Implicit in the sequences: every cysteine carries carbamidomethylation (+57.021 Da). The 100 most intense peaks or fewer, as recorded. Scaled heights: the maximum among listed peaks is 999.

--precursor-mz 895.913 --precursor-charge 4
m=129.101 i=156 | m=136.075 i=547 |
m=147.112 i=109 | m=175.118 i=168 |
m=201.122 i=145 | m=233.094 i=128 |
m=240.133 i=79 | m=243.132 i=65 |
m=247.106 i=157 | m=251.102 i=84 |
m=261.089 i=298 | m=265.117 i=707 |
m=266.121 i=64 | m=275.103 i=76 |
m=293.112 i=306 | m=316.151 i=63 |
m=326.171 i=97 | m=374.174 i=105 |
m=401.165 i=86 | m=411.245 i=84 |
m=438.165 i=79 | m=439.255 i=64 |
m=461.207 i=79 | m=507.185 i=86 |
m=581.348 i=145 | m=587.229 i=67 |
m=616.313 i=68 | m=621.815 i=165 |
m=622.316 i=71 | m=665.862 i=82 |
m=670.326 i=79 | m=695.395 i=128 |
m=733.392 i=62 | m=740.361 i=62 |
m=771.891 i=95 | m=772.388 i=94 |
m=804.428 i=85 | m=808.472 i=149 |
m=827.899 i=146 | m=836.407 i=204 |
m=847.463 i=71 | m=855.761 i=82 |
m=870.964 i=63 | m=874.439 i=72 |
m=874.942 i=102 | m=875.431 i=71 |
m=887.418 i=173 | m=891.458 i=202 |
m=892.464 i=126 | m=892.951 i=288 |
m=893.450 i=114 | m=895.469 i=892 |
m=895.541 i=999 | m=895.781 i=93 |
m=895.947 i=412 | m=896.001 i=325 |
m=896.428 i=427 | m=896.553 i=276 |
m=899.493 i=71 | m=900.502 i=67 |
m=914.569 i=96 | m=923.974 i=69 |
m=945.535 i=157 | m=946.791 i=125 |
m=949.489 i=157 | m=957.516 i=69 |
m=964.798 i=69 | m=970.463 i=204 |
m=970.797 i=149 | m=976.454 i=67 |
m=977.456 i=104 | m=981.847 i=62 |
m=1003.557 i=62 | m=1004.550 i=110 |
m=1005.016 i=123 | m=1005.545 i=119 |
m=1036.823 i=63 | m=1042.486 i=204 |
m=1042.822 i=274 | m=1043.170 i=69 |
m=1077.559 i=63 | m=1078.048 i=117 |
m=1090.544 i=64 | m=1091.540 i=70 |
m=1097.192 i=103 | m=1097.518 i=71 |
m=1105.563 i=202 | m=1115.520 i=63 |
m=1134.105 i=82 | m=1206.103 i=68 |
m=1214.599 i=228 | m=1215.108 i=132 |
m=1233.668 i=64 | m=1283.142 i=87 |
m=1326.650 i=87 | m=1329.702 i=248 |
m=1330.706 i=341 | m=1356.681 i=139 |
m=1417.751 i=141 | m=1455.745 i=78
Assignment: EYYSEADASHCIQ(deam)QILESVNHCHLNGIVHR
ID confidence: about even, 50%
Could also be: EYYSEADASHCIQQ(deam)ILESVNHCHLNGIVHR (about even, 50%)
Same sequence; the site is what is uncertain.
Organism: Homo sapiens
Peak assignments for the leading candidate: a2 = 265.117, immonium Y = 136.075, b2 = 293.112, y15++ = 892.951, y27+++ M+1 = 1042.822, y20++ = 1214.599, y25+++ = 970.463, y14++ = 836.407, y27+++ = 1042.486, y9 = 1105.563, y1 = 175.118, y10++ = 621.815, y16++ = 949.489, y8 = 945.535, y7 = 808.472, y25+++ M+1 = 970.797, y14-NH3++ = 827.899, y5 = 581.348, y11 = 1356.681, y20++ M+1 = 1215.108, y6 = 695.395, y24+++ = 946.791, y17-NH3++ = 1005.016, y18++ = 1078.048, y15++ M+1 = 893.450, y13++ = 771.891, y13++ M+1 = 772.388, y21++ = 1283.142, y22++ = 1326.650, int YS = 251.102, y3 = 411.245, y21+++ = 855.761, y11-NH3++ = 670.326, b3-H2O = 438.165, y12 = 1455.745, b2-H2O = 275.103, y10++ M+1 = 622.316, int IQ(deam) = 243.132, a2 M+1 = 266.121, int ESV = 316.151

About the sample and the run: Sample species: Homo sapiens. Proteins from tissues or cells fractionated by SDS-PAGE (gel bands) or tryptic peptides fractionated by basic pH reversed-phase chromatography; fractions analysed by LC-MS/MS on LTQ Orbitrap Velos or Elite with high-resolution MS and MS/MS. The sample: clinical group: histologically normal; time: fetal; material: heart; extract: basic reversed-phase peptide fractionation; method: basic reversed-phase fractionation, LTQ Orbitrap Elite; fraction: 29. The peptides come from proteins digested with trypsin. Fragmentation | HCD.